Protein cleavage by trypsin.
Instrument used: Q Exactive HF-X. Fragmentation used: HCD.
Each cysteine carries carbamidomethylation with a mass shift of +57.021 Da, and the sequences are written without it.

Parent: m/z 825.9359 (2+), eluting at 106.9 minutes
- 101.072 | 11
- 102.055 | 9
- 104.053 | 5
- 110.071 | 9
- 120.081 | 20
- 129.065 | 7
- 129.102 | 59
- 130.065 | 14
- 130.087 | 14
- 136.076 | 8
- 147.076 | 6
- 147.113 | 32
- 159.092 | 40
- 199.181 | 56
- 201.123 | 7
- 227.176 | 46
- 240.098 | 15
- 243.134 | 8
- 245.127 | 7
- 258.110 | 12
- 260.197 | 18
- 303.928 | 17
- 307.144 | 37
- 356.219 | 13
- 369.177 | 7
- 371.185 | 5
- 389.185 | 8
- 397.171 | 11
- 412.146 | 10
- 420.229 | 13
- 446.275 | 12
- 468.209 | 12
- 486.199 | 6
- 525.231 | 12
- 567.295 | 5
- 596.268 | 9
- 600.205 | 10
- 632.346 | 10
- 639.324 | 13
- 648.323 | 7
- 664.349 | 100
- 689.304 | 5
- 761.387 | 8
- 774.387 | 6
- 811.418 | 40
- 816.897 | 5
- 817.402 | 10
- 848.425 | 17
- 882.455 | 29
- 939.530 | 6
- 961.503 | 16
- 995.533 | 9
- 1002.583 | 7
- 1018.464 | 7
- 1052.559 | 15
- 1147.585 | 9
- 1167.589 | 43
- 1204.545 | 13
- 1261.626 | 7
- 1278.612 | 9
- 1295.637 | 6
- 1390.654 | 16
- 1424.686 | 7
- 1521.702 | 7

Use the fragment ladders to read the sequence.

For precursor m/z 825.9359 and charge 2+: neutral mass 1649.857 Da.

y series | from C-terminus | start H2O + H+ (19.018):
y1 147.113: +128.095 = K
y2 307.144: +160.031 = C(+57.02)
y3 420.229: +113.085 = L/I
y4 567.295: +147.066 = F
y5 664.349: +97.054 = P
y6 811.418: +147.069 = F
y7 882.455: +71.037 = A
y8 995.533: +113.078 = L/I
y9 1052.559: +57.026 = G
y10 1167.589: +115.030 = tentatively D
y11 1295.637: +128.048 = Q
y12 1424.686: +129.049 = E
Interval from the last y ion to the full peptide (MH+): 226.18 = tentatively L/I + L/I

The b ladder begins at 1.007 (a proton) and is read from the N-terminus:
b2 227.176: +226.169 = tentatively L/I + L/I
b3 356.219: +129.043 = E

That gives [gap 226.169]EQ[gap 115.030]GLAFPFLCK; these steps do not settle the rest. Mass does not tell L from I, so L stands for either.

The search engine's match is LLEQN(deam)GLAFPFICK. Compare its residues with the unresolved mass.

226.169 = LL (calculated 226.168)
115.030 = N(deam) (calculated 115.027)
Calculated mass 1649.849 Da; observed 1649.857 Da.

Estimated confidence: 0.99
Matched peaks:
ion	m/z
y5	664.349
y1-H2O	129.102
a2	199.181
b2	227.176
y10	1167.589
y6	811.418
y2	307.144
y1	147.113
y7	882.455
immonium F	120.081
int EQ-H2O	240.098
y9	1052.559
y1-NH3	130.087
b3	356.219
y3	420.229
int EQ	258.110
immonium Q	101.072
y8	995.533
y11-NH3	1278.612
immonium E	102.055
int LE	243.134
int FP	245.127
y11²⁺	648.323
y12	1424.686
y11	1295.637
y4	567.295